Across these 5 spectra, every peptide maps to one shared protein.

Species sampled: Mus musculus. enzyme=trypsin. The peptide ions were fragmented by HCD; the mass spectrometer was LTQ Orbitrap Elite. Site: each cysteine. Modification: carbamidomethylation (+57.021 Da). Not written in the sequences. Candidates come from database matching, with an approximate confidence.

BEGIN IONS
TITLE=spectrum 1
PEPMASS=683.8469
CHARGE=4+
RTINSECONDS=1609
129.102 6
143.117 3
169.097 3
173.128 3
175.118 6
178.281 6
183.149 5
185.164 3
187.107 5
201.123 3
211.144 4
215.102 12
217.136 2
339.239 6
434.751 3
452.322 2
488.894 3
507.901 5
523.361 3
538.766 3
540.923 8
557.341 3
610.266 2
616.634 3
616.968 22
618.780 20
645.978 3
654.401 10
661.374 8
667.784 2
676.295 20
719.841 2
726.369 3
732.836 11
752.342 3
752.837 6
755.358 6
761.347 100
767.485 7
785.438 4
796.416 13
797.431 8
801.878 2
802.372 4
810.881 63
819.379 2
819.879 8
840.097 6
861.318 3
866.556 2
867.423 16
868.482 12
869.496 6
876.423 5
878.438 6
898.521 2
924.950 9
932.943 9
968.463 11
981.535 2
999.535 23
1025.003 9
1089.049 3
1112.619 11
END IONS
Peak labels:
175.12,y1
661.37,y6
538.77,y9^2
618.78,y10^2
676.30,y11^2
732.84,y12^2
488.89,y12^3
761.35,y13^2
507.90,y13^3
810.88,y14^2
540.92,y14^3
867.42,y15^2
932.94,y16^2
968.46,y17^2
645.98,y17^3
1025.00,y18^2
1089.05,y19^2
726.37,y19^3
796.42,y21^3
840.10,y22^3
878.44,y23^3
215.10,b2
434.75,b8^2
999.54,b9
1112.62,b10
610.27,y10-NH3^2
667.78,y11-NH3^2
752.34,y13-H2O^2
752.84,y13-NH3^2
801.88,y14-H2O^2
802.37,y14-NH3^2
981.54,b9-H2O
187.11,a2
183.15,internal-PL-CO
211.14,internal-PL
339.24,internal-PLK
452.32,internal-PLKL
523.36,internal-PLKLA
654.40,internal-PLKLAM
Match: VDMPLKLAMIVGIDCYHDTTAGRR
P(correct): 99%

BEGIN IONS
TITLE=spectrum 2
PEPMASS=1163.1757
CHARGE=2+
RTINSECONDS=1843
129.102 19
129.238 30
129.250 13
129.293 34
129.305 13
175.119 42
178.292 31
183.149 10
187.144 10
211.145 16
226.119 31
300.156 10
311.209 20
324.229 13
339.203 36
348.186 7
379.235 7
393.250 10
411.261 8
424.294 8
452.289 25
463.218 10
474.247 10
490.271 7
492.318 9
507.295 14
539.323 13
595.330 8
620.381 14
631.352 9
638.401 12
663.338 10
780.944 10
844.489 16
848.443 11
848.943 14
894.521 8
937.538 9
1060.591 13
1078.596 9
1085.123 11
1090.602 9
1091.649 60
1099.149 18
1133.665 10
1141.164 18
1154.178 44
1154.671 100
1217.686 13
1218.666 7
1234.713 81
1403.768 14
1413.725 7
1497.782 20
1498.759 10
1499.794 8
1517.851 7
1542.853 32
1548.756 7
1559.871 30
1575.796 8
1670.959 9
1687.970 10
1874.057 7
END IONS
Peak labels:
175.12,y1
595.33,y4
1234.71,y9
1559.87,y12
1687.97,y13
844.49,y13^2
1874.06,y15
937.54,y15^2
1099.15,y18^2
226.12,b3
339.20,b4
452.29,b5
539.32,b6
1091.65,b11
1217.69,y9-NH3
1542.85,y12-NH3
620.38,b7-H2O
311.21,a4
424.29,a5
1154.18,precursor-H2O^2
1154.67,precursor-NH3^2
183.15,internal-PL-CO
211.15,internal-PL
324.23,internal-PLI
411.26,internal-PLIS
Match: GAPLISVKPLDNWLLIYTRR
P(correct): 99%

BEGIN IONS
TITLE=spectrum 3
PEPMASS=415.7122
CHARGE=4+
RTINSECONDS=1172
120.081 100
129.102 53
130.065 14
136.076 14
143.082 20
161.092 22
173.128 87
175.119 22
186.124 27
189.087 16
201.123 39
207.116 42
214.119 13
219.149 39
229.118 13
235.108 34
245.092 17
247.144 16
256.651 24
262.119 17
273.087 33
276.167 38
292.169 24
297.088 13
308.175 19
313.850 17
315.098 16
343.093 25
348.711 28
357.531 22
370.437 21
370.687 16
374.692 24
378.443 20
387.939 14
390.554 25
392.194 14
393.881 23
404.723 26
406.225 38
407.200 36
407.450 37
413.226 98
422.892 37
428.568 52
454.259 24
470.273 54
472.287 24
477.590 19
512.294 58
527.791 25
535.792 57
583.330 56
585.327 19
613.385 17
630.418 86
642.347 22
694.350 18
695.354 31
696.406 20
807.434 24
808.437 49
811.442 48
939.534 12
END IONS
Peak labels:
175.12,y1
276.17,y2
413.23,y3
207.12,y3^2
512.29,y4
256.65,y4^2
583.33,y5
292.17,y5^2
348.71,y6^2
811.44,y7
406.23,y7^2
939.53,y8
470.27,y8^2
313.85,y8^3
535.79,y9^2
357.53,y9^3
585.33,y10^2
390.55,y10^3
642.35,y11^2
428.57,y11^3
477.59,y12^3
186.12,internal-NV-CO
201.12,internal-DL-CO
214.12,internal-NV
229.12,internal-DL
262.12,internal-FN
120.08,Imm-F
Match: NDFNVMKDLAVHTR
P(correct): 99%

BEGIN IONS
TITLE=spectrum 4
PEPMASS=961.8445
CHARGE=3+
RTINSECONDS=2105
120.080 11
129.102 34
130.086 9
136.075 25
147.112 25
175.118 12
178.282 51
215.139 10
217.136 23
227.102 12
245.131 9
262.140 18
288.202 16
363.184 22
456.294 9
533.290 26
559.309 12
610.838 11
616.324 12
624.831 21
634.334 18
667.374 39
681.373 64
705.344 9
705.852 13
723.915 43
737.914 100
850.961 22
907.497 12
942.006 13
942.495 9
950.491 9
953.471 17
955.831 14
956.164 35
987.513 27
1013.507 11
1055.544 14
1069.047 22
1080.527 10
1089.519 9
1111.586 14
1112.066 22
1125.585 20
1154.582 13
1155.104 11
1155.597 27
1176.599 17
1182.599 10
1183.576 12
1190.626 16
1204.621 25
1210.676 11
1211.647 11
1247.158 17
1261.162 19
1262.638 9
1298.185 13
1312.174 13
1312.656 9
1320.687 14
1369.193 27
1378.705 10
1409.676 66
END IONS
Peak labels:
147.11,y1
262.14,y2
363.18,y3
533.29,y5
634.33,y6
1183.58,y10
1409.68,y12
705.34,y12^2
559.31,b12^2
624.83,b13^2
681.37,b14^2
737.91,b15^2
850.96,b17^2
907.50,b18^2
987.51,b19^2
1069.05,b20^2
1125.59,b21^2
1204.62,b23^2
1261.16,b24^2
1369.19,b26^2
129.10,y1-H2O
130.09,y1-NH3
616.32,y6-H2O
955.83,precursor-H2O^3
956.16,precursor-NH3^3
215.14,internal-TL
217.14,internal-ML-CO
227.10,internal-PE
245.13,internal-ML
136.08,Imm-Y
705.85,y12^2+i
Match: RRGPGGTLPGPAMLIPELCYLTGLTDK
P(correct): 99%

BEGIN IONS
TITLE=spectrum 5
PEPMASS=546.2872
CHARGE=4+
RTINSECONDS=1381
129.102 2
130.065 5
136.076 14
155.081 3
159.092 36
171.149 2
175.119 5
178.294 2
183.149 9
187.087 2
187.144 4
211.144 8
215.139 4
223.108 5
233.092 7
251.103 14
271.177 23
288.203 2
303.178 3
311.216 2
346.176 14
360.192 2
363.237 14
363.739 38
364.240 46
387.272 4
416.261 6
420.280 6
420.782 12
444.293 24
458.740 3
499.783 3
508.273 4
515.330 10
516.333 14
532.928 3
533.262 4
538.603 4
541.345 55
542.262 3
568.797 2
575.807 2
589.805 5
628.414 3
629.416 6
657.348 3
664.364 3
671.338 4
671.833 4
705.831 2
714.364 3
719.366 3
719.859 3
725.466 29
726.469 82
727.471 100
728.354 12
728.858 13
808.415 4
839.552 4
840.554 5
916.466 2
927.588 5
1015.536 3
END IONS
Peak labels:
175.12,y1
288.20,y2
387.27,y3
444.29,y4
541.35,y5
271.18,y5^2
215.14,b2
916.47,b7
458.74,b7^2
1015.54,b8
508.27,b8^2
589.81,b9^2
671.34,b10^2
728.35,b11^2
360.19,b3-H2O
187.14,a2
136.08,Imm-Y
159.09,Imm-W
728.86,b11^2+i
Match: LTYKLCHVYYNWPGVIR
P(correct): 99%
Probable co-eluting peptide: YSIPIVLAGR, charge 2, m/z 544.83; its peaks: b2 251.10, y3 303.18, y4 416.26, y5 515.33, y6 628.41, y7 725.47

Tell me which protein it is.
Piwi-like protein 1 (Piwil1, Q9JMB7).

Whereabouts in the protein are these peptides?
RRGPGGTLPGPAMLIPELCYLTGLTDK (370-396), NDFNVMKDLAVHTR (399-412), GAPLISVKPLDNWLLIYTRR (485-504), VDMPLKLAMIVGIDCYHDTTAGRR (620-643), LTYKLCHVYYNWPGVIR (812-828).

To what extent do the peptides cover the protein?
They cover 102 of 862 residues (12%).